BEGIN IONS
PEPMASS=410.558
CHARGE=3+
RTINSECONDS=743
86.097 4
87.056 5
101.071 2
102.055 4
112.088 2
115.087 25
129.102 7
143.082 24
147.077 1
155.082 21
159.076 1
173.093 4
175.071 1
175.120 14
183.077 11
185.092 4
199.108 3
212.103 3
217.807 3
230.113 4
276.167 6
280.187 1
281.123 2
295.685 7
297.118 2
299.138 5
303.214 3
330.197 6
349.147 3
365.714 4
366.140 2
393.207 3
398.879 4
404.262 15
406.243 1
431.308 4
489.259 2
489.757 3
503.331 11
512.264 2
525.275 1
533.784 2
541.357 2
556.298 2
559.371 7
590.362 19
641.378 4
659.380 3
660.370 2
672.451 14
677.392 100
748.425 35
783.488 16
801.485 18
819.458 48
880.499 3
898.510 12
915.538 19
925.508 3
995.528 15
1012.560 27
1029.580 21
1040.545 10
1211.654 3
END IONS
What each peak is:
y1 +R 175.12
y2 +K 303.21
y3 +K 431.31
y4 +Q 559.37
y4++ 280.19
y5 +L 672.45
y7 +NE 915.54
y8 +N 1029.58
y4-H2O 541.36
y6-H2O 783.49
y7-NH3 898.51
y8-NH3 1012.56
b2-H2O 183.08
b3-H2O 297.12
a1 102.06
a2 173.09
L/I immonium 86.10
N immonium 87.06
Q immonium 101.07
R-NH3 immonium 112.09
Candidate sequences: {"EANNELQKKR": "almost certain, 99%"}
Mods: none; Chemical formula: C50H88N18O18; Monoisotopic mass: 1228.6524 Da; Bonds covered: 7 of 9; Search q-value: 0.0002; Protein match: Protein Hook homolog 3 (HOOK3, Q86VS8); Protein positions: 557-566; Order not shown by the fragments: E1-A2, N4-E5

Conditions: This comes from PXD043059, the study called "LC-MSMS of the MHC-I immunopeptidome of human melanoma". Sample origin: Homo sapiens. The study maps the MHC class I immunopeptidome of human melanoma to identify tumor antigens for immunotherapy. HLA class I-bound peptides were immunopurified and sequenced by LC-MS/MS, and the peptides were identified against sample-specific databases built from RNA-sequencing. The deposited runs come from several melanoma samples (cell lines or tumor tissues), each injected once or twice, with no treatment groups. Conditions of this sample: extract: MHC class I immunoprecipitated peptides. The samples were not digested with a protease. Tandem mass spectra were obtained on orbitrap.